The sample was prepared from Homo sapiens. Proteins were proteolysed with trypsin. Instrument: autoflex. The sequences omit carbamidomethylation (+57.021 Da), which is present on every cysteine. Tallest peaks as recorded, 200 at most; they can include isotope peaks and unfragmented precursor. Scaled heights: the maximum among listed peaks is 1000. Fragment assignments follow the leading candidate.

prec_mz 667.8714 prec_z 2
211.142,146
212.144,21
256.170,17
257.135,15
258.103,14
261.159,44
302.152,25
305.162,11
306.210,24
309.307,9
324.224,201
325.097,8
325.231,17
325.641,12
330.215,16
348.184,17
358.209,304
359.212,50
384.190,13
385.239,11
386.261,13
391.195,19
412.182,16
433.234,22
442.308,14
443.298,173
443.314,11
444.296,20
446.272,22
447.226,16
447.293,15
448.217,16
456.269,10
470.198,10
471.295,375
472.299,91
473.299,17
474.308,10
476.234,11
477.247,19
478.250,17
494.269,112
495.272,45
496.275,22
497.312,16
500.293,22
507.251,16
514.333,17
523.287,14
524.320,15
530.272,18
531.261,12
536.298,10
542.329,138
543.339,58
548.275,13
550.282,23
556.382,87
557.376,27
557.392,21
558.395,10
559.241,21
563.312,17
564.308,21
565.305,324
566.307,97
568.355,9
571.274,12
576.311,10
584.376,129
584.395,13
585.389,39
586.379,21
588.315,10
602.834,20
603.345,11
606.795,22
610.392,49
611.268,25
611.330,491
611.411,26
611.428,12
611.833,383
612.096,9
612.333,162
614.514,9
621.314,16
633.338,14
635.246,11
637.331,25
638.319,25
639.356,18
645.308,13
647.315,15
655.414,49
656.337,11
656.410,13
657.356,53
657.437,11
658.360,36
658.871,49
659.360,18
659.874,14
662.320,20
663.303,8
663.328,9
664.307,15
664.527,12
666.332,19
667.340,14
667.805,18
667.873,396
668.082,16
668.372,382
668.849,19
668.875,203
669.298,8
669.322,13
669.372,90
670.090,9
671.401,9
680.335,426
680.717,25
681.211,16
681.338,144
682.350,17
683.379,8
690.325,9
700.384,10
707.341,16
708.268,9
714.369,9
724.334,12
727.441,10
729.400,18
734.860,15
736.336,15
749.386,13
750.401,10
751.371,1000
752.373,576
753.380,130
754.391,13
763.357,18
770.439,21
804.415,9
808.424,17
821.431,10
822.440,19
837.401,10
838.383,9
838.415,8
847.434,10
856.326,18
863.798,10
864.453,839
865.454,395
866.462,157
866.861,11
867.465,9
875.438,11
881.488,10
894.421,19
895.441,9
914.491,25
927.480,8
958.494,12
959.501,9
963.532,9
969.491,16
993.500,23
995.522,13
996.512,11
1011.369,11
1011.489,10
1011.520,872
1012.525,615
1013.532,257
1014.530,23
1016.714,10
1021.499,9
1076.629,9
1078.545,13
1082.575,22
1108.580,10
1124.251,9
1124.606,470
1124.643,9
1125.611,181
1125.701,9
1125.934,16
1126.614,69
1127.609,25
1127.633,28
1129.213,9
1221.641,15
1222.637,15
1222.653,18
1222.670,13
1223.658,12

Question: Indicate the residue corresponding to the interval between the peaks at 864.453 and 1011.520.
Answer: That is a gap of 147.067, so it matches phenylalanine (F) (residue mass 147.068).

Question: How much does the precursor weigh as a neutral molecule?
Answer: Using (m/z − 1.00728) × 2, the mass is 1333.728 Da.

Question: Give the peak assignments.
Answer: {"211.14": "b2", "212.14": "b2 isotope", "261.16": "internal IF", "324.22": "b3", "325.23": "b3 isotope", "358.21": "internal PIF", "359.21": "internal PIF isotope", "391.20": "internal AFTA", "443.30": "a4", "471.30": "b4", "472.30": "b4 isotope", "473.30": "b4 2nd isotope", "477.25": "y4-NH3", "494.27": "y4", "495.27": "y4 isotope", "496.28": "y4 2nd isotope", "542.33": "internal PIFIA", "548.28": "y5-NH3", "556.38": "a5", "565.31": "y5", "566.31": "y5 isotope", "584.38": "b5", "611.33": "y11++", "611.83": "y11++ isotope", "612.33": "y11++ 2nd isotope", "655.41": "b6", "657.36": "internal PIFIAD", "658.36": "internal PIFIAD isotope", "658.87": "precursor-H2O++", "659.36": "internal PIFIAD 2nd isotope", "662.32": "y6-H2O", "663.30": "y6-NH3", "663.33": "y6-H2O isotope", "667.87": "precursor++", "668.37": "precursor++ isotope", "668.88": "precursor++ 2nd isotope", "669.37": "precursor++ 3rd isotope", "680.34": "y6", "681.34": "y6 isotope", "751.37": "y7", "752.37": "y7 isotope", "753.38": "y7 2nd isotope", "770.44": "b7", "847.43": "y8-NH3", "864.45": "y8", "865.45": "y8 isotope", "866.46": "y8 2nd isotope", "867.47": "y8 3rd isotope", "993.50": "y9-H2O", "1011.52": "y9", "1012.53": "y9 isotope", "1013.53": "y9 2nd isotope", "1014.53": "y9 3rd isotope", "1124.61": "y10", "1125.61": "y10 isotope", "1126.61": "y10 2nd isotope", "1127.61": "y10 3rd isotope"}

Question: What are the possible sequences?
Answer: LPIFIADAFTAR
Probability correct: 99%

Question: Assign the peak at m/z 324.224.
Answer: m/z 324.224 = b3; the first 3 residues (LPI), charge 1+.

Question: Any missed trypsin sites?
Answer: None.

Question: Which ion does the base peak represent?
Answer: m/z 751.371, ion y7, the last 7 residues (ADAFTAR), charge 1+.